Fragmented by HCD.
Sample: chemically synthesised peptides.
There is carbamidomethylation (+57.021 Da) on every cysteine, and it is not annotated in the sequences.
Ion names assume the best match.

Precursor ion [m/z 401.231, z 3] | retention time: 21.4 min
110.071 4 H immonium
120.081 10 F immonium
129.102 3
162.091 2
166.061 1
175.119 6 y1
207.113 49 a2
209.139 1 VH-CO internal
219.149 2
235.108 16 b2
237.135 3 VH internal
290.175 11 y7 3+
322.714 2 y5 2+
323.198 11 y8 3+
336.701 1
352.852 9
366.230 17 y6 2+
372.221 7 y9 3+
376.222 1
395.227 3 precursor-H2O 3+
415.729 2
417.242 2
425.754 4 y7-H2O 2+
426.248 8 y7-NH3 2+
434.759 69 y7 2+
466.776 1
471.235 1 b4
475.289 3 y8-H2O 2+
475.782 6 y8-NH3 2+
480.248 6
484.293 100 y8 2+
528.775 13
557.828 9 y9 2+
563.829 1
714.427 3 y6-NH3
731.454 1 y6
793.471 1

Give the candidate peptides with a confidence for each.
SFVHSSRLIR
Confidence: near certain